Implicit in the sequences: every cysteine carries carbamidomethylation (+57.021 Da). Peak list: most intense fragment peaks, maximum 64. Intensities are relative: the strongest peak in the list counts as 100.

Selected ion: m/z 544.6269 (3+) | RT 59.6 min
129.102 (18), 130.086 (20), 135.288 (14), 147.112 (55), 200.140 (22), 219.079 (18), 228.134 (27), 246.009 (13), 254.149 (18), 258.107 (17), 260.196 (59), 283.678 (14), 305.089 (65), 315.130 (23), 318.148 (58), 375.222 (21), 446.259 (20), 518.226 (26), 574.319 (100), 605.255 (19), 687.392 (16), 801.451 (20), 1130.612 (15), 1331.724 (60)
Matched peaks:
mz,ion
147.112,y1 +K
260.196,y2 +I
375.222,y3 +D
446.259,y4 +A
574.319,y6 +GA
687.392,y7 +L
801.451,y8 +N
219.079,b2 +M(ox)A
318.148,b3 +V
518.226,b5 +AE
605.255,b6 +S
129.102,y1-H2O
130.086,y1-NH3
254.149,b3-CH4SO
200.140,internal LN-CO
228.134,internal LN
258.107,internal AAD
315.130,internal GAAD
Candidate sequences:
- M(ox)AVAESLLNLGAADIK, probability 0.99
PTMs: oxidation on M1
Elemental formula: C70H122N18O24S
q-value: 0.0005
Protein match: Phosphoribosylformylglycinamidine synthase (SMACR_03769, A0A8S8ZIR4)
Organism: Sordaria macrospora
Measured neutral mass: 1630.859 Da
Residues the ladder does not order: M1-A2, A4-E5, G11-A12

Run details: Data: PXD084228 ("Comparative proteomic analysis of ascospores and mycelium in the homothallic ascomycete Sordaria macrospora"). The sample derives from Sordaria macrospora. The sample: genotype: wild type; medium: SWG medium. The protease here was trypsin. Run on Q Exactive HF, fragmented with HCD.